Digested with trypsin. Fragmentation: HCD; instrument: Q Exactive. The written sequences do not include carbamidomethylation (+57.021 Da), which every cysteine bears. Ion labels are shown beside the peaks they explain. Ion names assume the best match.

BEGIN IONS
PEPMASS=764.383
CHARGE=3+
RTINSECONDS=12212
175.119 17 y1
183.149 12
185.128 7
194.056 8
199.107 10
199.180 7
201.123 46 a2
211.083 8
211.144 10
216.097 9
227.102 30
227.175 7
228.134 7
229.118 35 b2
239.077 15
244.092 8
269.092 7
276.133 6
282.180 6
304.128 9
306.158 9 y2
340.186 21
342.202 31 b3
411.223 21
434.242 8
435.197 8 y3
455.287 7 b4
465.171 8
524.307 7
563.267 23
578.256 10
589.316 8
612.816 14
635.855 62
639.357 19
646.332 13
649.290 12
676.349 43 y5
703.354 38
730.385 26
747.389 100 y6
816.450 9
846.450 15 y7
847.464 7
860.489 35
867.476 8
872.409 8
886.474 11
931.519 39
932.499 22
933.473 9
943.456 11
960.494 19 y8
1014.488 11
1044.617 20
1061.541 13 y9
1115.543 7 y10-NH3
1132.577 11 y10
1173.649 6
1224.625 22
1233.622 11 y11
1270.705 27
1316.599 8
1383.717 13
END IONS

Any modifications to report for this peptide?
Modifications to report: none.

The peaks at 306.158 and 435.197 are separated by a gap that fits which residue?
A difference of 129.039 is observed; it matches glutamate (E), residue mass 129.043.

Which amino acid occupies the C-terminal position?
Arginine (R)

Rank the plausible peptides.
{"DILLENCSLTATNVALQEMR": "99%"}

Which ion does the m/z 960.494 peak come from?
That's y8 at m/z 960.494, in other words the last 8 residues (NVALQEMR), charge 1+.

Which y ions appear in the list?
y1, y2, y3, y5, y6, y7, y8, y9, y10 and y11.

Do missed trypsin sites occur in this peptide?
None were missed.

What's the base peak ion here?
m/z 747.389: y6, the last 6 residues (ALQEMR), charge 1+.